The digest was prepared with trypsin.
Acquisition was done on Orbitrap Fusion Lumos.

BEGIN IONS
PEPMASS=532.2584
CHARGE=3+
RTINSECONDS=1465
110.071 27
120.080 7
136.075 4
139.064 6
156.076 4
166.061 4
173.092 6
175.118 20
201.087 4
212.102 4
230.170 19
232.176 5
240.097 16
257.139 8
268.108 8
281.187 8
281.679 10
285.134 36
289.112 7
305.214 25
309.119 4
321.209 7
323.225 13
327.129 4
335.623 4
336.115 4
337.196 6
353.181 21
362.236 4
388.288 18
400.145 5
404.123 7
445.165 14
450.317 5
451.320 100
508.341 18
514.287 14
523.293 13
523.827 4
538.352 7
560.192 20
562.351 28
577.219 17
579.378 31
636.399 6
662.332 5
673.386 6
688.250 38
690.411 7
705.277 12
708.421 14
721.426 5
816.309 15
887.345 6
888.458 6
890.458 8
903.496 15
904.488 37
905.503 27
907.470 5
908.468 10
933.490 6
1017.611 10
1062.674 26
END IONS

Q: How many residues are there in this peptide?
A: 10 residues in total.

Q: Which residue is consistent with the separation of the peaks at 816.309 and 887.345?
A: The gap comes to 71.036. The residue that fits is alanine (A), residue mass 71.037.

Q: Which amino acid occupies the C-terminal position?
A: The residue is lysine (K).

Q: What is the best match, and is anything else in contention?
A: FHC[Carbamidomethyl]DQQAEQK[TMTpro] - 0.99

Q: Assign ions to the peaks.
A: 451.320 y1; 579.378 y2; 708.421 y3; 285.134 b2; 445.165 b3; 560.192 b4; 688.250 b5; 816.309 b6; 887.345 b7; 562.351 y2-17; 281.679 y2-17^2; 690.411 y3-18; 335.623 b5-18^2; 336.115 b5-17^2; 400.145 b6-17^2; 257.139 a2; 173.092 int AE-28; 201.087 int AE; 404.123 int C[Carbamidomethyl]DQ; 110.071 immonium H; 120.080 immonium F; 305.214 whole tag